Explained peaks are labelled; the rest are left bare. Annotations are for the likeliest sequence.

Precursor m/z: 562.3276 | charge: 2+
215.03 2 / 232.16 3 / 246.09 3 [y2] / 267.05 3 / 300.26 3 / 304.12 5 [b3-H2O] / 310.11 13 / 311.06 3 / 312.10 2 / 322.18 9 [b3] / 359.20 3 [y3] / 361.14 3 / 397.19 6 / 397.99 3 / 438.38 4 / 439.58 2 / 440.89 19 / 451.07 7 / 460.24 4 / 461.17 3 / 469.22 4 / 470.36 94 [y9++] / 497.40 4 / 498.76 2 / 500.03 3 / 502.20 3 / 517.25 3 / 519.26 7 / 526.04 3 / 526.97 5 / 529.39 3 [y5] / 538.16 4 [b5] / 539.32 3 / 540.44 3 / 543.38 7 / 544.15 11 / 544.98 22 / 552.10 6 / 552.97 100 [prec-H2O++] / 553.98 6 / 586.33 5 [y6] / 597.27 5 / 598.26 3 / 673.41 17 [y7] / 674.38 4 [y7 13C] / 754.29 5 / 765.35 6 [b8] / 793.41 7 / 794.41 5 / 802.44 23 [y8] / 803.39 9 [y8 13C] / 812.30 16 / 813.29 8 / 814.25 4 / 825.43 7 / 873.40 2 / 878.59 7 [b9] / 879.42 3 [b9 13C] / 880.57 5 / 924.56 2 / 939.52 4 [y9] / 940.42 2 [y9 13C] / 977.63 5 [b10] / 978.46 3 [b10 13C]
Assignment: ALHESGAVLVK 99%
Modified residues: none
Calculated monoisotopic mass: 1122.6397 Da
Precursor mass error: +0.8 ppm
Matched intensity: 56%
Backbone bonds with an ion: 8 of 10
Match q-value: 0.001
Protein: Mannitol-1-phosphate 5-dehydrogenase (mtlD, A0A7V9Z8V6)

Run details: The analysed material came from Thermaerobacillus caldiproteolyticus. The sample: strain: 1A02591; material: culture supernatant (secretome); medium: casein medium (0.3% casein, 0.2% yeast extract, artificial seawater, pH 7.5); time: 12 h growth at 55°C; extract: TCA/acetone precipitated proteins, trypsin digest; genome: JAEILW000000000. Peptides were produced with trypsin as the protease. Instrument: LTQ Orbitrap Elite, CID. MS2 resolution: low (0.5 m/z tolerance).